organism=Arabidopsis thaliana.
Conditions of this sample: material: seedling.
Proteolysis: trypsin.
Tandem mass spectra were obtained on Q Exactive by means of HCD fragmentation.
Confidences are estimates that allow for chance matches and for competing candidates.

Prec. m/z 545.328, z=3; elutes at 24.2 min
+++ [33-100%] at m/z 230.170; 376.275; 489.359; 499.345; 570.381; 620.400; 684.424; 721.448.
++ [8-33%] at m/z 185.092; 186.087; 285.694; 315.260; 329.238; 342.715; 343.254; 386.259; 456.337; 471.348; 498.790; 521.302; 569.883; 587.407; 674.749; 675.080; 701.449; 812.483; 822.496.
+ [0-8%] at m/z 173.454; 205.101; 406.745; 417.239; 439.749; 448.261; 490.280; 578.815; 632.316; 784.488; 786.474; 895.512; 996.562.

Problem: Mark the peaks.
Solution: 376.28 -> y1; 489.36 -> y2; 620.40 -> y3; 721.45 -> y4; 822.50 -> y5; 329.24 -> b1; 386.26 -> b2; 499.35 -> b3; 570.38 -> b4; 684.42 -> b5; 812.48 -> b6; 895.51 -> b7-H2O; 996.56 -> b8-H2O; 471.35 -> a3; 784.49 -> a6; 186.09 -> internal AN; 230.17 -> whole tag

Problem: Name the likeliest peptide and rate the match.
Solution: (tmt)-VGIANQTTMLK(tmt) (very high, 99%)